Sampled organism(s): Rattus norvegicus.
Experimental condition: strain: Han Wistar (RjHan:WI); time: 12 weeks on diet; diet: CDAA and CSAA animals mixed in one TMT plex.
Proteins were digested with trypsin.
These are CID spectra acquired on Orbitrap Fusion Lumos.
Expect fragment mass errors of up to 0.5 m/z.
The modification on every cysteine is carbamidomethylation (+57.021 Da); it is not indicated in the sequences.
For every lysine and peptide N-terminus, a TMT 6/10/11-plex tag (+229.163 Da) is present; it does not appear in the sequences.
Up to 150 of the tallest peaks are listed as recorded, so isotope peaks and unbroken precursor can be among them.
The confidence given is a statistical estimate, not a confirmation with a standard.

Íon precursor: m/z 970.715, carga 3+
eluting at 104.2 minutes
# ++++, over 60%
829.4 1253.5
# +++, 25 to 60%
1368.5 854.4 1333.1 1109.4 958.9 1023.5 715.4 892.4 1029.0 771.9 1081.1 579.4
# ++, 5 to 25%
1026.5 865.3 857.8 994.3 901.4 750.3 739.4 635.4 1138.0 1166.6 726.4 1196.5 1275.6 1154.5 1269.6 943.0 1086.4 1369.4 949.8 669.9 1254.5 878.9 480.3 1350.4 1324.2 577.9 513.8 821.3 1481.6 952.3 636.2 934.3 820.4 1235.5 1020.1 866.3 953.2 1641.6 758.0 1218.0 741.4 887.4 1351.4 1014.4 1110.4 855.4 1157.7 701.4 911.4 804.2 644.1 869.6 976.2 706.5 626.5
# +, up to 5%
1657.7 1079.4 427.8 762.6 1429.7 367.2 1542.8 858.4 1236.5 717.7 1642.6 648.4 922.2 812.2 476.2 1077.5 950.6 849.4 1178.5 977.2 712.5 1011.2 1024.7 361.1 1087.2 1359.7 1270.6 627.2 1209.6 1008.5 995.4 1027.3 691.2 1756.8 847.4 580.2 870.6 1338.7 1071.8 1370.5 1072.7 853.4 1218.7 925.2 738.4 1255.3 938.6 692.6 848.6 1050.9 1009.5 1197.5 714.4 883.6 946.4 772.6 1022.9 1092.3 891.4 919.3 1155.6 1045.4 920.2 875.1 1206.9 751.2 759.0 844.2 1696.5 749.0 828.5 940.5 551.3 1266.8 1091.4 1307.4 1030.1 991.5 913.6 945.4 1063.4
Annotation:
* 361.1 = y3
* 367.2 = b1
* 476.2 = y4
* 480.3 = b2
* 513.8 = b7^2
* 577.9 = b8^2
* 579.4 = b3
* 580.2 = b3 M+1
* 627.2 = y11^2
* 635.4 = b9^2
* 636.2 = y5
* 715.4 = b10^2
* 739.4 = b4
* 741.4 = y13^2
* 750.3 = y6
* 751.2 = y6 M+1
* 771.9 = b11^2
* 820.4 = b12-H2O^2
* 821.3 = y14^2
* 829.4 = b12^2
* 854.4 = b5
* 855.4 = b5 M+1
* 857.8 = b13^2
* 865.3 = y7
* 866.3 = y7 M+1
* 878.9 = y15^2
* 892.4 = b14-H2O^2
* 901.4 = b14^2
* 911.4 = b6
* 934.3 = y16-NH3^2 or y16-H2O^2
* 943.0 = y16^2
* 958.9 = b15^2
* 994.3 = y8
* 995.4 = y8 M+1
* 1008.5 = b7-H2O
* 1020.1 = y18-H2O^2
* 1023.5 = b16^2
* 1026.5 = b7
* 1027.3 = b7 M+1
* 1029.0 = y18^2
* 1081.1 = b17^2
* 1086.4 = y19^2
* 1092.3 = y9-NH3
* 1109.4 = y9
* 1110.4 = y9 M+1
* 1138.0 = b18^2
* 1154.5 = b8
* 1155.6 = b8 M+1
* 1166.6 = y20^2
* 1196.5 = y10
* 1197.5 = y10 M+1
* 1218.0 = b19^2
* 1253.5 = y11
* 1254.5 = y11 M+1
* 1269.6 = b9
* 1270.6 = b9 M+1
* 1275.6 = b20^2
* 1324.2 = b21-H2O^2
* 1333.1 = b21^2
* 1350.4 = y12-H2O
* 1368.5 = y12 or b22^2
* 1429.7 = b10
* 1481.6 = y13
* 1542.8 = b11
* 1641.6 = y14
* 1642.6 = y14 M+1
* 1657.7 = b12
Peptide: HLVCN[Deamidated]GDQDCLDGSDEDNCDDAR
Match confidence: almost certain, 99%
Mods: deamidation on N5 | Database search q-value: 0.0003 | Taxon: Rattus norvegicus | Precursor neutral mass: 2909.123 Da | Residues whose order the peaks leave open: A22-R23